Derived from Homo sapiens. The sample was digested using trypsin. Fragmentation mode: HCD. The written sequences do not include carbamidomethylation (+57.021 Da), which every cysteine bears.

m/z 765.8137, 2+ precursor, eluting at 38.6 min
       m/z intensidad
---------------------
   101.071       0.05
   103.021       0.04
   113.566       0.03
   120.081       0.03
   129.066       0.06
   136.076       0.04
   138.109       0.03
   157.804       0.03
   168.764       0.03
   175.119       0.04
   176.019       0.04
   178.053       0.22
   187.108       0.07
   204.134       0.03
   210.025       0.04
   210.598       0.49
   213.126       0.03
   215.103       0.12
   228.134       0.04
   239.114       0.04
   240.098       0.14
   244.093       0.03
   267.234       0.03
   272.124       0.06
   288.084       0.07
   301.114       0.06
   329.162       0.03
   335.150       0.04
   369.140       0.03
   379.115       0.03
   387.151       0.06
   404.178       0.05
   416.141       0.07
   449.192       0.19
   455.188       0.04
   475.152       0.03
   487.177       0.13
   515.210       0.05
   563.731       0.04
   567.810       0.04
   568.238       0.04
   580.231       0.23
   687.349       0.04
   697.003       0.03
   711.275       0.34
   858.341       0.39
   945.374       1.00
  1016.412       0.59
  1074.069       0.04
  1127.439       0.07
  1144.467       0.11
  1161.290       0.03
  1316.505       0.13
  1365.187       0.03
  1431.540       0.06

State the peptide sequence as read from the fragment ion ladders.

The precursor at m/z 765.8137, charge 2+, has a neutral mass of 1529.613 Da.

Reading from the C-terminal end, the y series starts at water plus a proton (19.018):
y1 175.119: +156.101 = R
y2 335.150: +160.031 = C(+57.02)
y3 449.192: +114.042 = N
y4 580.231: +131.039 = M
y5 711.275: +131.044 = M
y6 858.341: +147.066 = F
y7 945.374: +87.033 = S
y8 1016.412: +71.038 = A
y9 1144.467: +128.055 = Q
y11 1316.505: +172.038 = tentatively D + G, order unknown
y12 1431.540: +115.035 = D
MH+ minus the last y ion: 99.08 = V

Stepping through the b ions from the N-terminus, beginning from a proton (1.007):
b2 215.103: +214.096 = tentatively D + V, order unknown
b3 272.124: +57.021 = G
b4 387.151: +115.027 = D
b5 515.210: +128.059 = Q

The peptide comes out as VDGDQASFMMNCR, calculated mass 1529.606 Da.

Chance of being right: 99%
Interpreted peaks:
  175.119 y1 +R
  335.150 y2 +C
  449.192 y3 +N
  580.231 y4 +M
  711.275 y5 +M
  858.341 y6 +F
  945.374 y7 +S
  1016.412 y8 +A
  1144.467 y9 +Q
  1316.505 y11 +GD
  1431.540 y12 +D
  215.103 b2 +VD
  272.124 b3 +G
  387.151 b4 +D
  515.210 b5 +Q
  1127.439 y9-NH3
  563.731 y9-H2O++
  369.140 b4-H2O
  568.238 b6-H2O
  187.108 a2
  244.093 internal DQ
  288.084 internal DGD
  301.114 internal GDQ
  416.141 internal DGDQ
  101.071 imm(Q)
  120.081 imm(F)